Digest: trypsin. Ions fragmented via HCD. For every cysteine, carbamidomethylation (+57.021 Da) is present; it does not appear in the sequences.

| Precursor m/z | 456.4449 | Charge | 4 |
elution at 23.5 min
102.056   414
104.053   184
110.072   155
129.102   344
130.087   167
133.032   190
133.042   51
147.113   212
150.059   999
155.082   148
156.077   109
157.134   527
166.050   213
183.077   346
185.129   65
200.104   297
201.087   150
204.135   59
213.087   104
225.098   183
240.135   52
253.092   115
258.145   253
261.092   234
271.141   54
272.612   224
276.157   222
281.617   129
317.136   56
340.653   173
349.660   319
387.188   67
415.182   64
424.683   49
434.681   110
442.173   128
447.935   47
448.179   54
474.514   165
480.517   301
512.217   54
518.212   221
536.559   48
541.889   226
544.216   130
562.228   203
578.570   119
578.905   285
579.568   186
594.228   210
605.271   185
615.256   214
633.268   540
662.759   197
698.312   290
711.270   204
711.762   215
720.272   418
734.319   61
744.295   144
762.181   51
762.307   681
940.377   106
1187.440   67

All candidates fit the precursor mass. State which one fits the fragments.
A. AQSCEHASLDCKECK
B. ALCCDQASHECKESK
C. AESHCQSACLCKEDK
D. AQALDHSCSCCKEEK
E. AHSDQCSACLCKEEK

AQALDHSCSCCKEEK, labeled D. b and y ion matches: 3 for A, 2 for B, 2 for C, 13 for D and 2 for E.

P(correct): 0.99
Ion assignments:
* 102.056 = immonium E
* 110.072 = immonium H
* 129.102 = y1-H2O
* 130.087 = y1-NH3
* 133.042 = immonium C(cam)
* 147.113 = y1
* 183.077 = b2-NH3
* 200.104 = b2
* 258.145 = y2-H2O
* 271.141 = b3
* 276.157 = y2
* 387.188 = y3-H2O
* 442.173 = y10^3
* 480.517 = y11^3
* 518.212 = y12^3
* 541.889 = y13^3
* 594.228 = y9^2
* 662.759 = y10^2
* 711.270 = y11-H2O^2
* 711.762 = y11-NH3^2
* 720.272 = y11^2
* 940.377 = y7
* 1187.440 = y9